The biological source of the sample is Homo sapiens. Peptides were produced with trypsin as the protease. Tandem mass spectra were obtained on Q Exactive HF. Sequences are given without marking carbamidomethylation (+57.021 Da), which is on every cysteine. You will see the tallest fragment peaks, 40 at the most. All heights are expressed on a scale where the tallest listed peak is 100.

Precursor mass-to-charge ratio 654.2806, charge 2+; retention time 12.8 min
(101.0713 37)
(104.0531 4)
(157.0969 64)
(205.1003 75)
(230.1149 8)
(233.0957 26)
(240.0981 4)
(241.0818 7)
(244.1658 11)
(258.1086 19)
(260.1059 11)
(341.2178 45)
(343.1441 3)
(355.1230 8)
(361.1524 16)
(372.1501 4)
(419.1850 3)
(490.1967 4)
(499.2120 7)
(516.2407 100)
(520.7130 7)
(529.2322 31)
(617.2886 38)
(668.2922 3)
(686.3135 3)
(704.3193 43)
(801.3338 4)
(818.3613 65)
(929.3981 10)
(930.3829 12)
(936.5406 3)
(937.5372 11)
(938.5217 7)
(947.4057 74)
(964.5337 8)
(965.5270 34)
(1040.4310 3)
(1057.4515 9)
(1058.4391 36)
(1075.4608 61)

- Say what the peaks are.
  101.0713: Q immonium
104.0531: M immonium
205.1003: a2
230.1149: int. QE-CO
233.0957: b2
240.0981: int. QE-H2O
258.1086: int. QE
260.1059: int. MQ
343.1441: b3-H2O
361.1524: b3
372.1501: int. QEN
419.1850: y3
490.1967: b4
499.2120: y4-NH3
516.2407: y4
529.2322: y9-H2O++
617.2886: y5
686.3135: y6-H2O
704.3193: y6
801.3338: y7-NH3
818.3613: y7
929.3981: y8-H2O
930.3829: y8-NH3
947.4057: y8
1057.4515: y9-H2O
1058.4391: y9-NH3
1075.4608: y9

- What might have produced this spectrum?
  TMQENSTPRED, 0.99

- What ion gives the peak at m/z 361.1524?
  The annotation at m/z 361.1524 is b3, which stands for the first 3 residues (TMQ), charge 1+.

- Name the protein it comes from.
  Complement C1s subcomponent (C1S, P09871), residues 678 to 688.

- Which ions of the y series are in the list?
  y3, y4, y5, y6, y7, y8 and y9.

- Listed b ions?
  b2, b3 and b4.